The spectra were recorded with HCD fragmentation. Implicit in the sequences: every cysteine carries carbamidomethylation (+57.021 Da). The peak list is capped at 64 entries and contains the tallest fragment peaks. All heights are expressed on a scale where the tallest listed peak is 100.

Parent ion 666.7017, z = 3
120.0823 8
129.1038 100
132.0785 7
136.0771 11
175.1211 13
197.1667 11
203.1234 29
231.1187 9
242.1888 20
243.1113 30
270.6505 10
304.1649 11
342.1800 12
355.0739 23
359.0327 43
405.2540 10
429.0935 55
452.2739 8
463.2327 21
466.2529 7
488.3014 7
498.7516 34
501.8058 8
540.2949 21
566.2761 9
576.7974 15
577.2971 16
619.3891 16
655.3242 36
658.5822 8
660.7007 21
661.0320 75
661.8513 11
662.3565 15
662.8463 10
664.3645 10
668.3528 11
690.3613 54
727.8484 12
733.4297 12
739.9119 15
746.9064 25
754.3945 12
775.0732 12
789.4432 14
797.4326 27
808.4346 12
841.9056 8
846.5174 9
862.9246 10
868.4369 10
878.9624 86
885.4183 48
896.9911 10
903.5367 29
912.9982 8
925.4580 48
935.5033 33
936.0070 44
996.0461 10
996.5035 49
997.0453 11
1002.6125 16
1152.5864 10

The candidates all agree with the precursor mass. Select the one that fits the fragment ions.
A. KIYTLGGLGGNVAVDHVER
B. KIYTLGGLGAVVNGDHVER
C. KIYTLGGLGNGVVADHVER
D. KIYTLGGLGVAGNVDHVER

D = KIYTLGGLGVAGNVDHVER. Matched fragment ions of the b and y series: 21 for A, 22 for B, 20 for C and 28 for D.

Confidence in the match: very strong
Peaks accounted for:
175.1211: y1+ +R
304.1649: y2+ +E
540.2949: y4+ +HV
270.6505: y4++
655.3242: y5+ +D
754.3945: y6+ +V
868.4369: y7+ +N
925.4580: y8+ +G
463.2327: y8++
996.5035: y9+ +A
498.7516: y9++
1152.5864: y11+ +GV
576.7974: y11++
661.8513: y13++ +GL
690.3613: y14++ +G
746.9064: y15++ +L
797.4326: y16++ +T
878.9624: y17++ +Y
935.5033: y18++ +I
242.1888: b2+ +KI
405.2540: b3+ +Y
619.3891: b5+ +TL
733.4297: b7+ +GG
846.5174: b8+ +L
903.5367: b9+ +G
452.2739: b9++
1002.6125: b10+ +V
501.8058: b10++
660.7007: prec-H2O+++
661.0320: prec-NH3+++
243.1113: internal AGN
342.1800: internal VAGN
136.0771: immonium Y
577.2971: y11++ isotope
662.3565: y13++ isotope
936.0070: y18++ isotope